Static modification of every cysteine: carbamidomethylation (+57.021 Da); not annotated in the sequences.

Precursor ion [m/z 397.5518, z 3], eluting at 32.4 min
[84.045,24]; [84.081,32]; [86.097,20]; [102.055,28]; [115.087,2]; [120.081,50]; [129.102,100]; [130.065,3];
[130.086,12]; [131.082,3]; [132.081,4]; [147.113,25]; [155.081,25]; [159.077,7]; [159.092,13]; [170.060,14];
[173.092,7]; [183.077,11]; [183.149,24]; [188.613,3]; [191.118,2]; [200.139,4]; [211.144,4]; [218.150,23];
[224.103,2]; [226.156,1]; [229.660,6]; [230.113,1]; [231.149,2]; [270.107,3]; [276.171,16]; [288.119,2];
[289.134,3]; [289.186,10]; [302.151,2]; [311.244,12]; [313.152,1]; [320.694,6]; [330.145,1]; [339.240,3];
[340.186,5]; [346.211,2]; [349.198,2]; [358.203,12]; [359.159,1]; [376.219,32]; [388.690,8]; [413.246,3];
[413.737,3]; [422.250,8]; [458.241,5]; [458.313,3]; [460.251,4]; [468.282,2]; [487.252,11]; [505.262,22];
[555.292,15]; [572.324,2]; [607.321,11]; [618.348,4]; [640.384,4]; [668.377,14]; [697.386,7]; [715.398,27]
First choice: EAFKPIESAAK, very high, 99%
Modifications: none
Theoretical neutral mass: 1189.6343 Da
Precursor mass error: -0.6 ppm
Share of listed intensity explained: 82%
Stretches of unproven order: E1-F3
Fragment ions:
147.11	y1
218.15	y2
289.19	y3
376.22	y4
188.61	y4^2
505.26	y5
618.35	y6
715.40	y7
358.20	y7^2
422.25	y8^2
487.25	b9^2
129.10	y1-H2O
130.09	y1-NH3
200.14	y2-H2O
697.39	y7-H2O
349.20	y7-H2O^2
413.25	y8-H2O^2
413.74	y8-NH3^2
183.08	b2-H2O
330.15	b3-H2O
458.24	b4-H2O
230.11	b4-NH3^2
555.29	b5-H2O
668.38	b6-H2O
102.06	a1
173.09	a2
131.08	SA-CO internal
159.08	SA internal
183.15	PI-CO internal
211.14	PI internal
226.16	KP internal
270.11	ESA-H2O internal
276.17	FK internal
288.12	ESA internal
339.24	KPI internal
340.19	PIE internal
359.16	ESAA internal
468.28	KPIE internal
84.05	E-H2O immonium
84.08	K-NH3 immonium
86.10	L/I immonium
120.08	F immonium

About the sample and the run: The biological source of the sample is Methylocystis hydrogenophila. Sample conditions: strain: SC2; material: cells. Protease for the digest: trypsin. MS used: Q Exactive.